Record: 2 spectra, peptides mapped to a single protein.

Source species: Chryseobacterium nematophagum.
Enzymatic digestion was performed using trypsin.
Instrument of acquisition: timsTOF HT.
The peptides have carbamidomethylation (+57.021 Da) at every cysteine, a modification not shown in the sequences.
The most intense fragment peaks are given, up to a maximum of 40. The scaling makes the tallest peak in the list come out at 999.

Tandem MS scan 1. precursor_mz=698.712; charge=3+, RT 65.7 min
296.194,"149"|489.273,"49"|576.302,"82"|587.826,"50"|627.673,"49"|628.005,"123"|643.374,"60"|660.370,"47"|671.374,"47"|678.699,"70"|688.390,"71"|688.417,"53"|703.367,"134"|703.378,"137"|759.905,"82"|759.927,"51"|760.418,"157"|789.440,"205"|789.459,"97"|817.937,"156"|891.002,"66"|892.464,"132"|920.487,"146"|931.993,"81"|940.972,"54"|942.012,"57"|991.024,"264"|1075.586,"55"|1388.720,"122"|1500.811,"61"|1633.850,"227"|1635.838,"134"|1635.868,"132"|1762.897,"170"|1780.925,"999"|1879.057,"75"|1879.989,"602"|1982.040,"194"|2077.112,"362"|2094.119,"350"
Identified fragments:
mz,ion
688.390,y6
789.440,y7 +T
920.487,y8 +M
703.378,y13²⁺
759.927,y14²⁺ +I
1633.850,y15 +D
1780.925,y16 +F
1879.989,y17 +V
991.024,y18²⁺ +T
576.302,b5
1075.586,b10
587.826,b11²⁺ +V
1500.811,y14-H2O
1762.897,y16-H2O
931.993,y17-NH3²⁺
296.194,b3-H2O
671.374,b6-H2O
1388.720,b13-H2O
2094.119,p
Proposed peptide: LTVFDISGKNVMTQNVTVK
Assignment confidence: 0.99

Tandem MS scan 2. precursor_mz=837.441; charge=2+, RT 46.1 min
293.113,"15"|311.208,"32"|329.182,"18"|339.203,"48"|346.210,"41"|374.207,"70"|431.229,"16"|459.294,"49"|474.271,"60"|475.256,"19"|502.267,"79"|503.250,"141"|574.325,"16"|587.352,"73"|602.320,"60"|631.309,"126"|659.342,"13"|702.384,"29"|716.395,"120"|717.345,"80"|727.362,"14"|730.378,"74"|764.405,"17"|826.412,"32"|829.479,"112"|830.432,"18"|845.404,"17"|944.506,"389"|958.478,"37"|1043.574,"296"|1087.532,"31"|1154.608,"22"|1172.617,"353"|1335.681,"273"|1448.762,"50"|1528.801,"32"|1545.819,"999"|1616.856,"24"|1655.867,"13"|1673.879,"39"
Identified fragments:
mz,ion
346.210,y3 +QAK
459.294,y4 +L
587.352,y5 +Q
716.395,y6 +E
829.479,y7 +I
944.506,y8 +D
1043.574,y9 +V
1172.617,y10 +E
1335.681,y11 +Y
1448.762,y12 +L
1545.819,y13 +P
1616.856,y14 +A
339.203,b4
502.267,b5 +Y
631.309,b6 +E
730.378,b7 +V
845.404,b8 +D
1087.532,b10 +IE
329.182,y3-NH3
1154.608,y10-H2O
659.342,y11-H2O²⁺
1528.801,y13-NH3
764.405,y13-H2O²⁺
311.208,a4
474.271,a5
702.384,a7
1673.879,p
293.113,int. YE
374.207,int. PLY
503.250,int. PLYE
602.320,int. PLYEV
717.345,int. PLYEVD
Proposed peptide: GAPLYEVDIEQLQAK
Assignment confidence: 0.99

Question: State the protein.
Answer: T9SS C-terminal target domain-containing protein (D1632_00030, A0A3M7LGI3).

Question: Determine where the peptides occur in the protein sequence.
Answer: GAPLYEVDIEQLQAK (258-272), LTVFDISGKNVMTQNVTVK (331-349).

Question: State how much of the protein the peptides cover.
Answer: Coverage: 34 of 388 residues, 9%.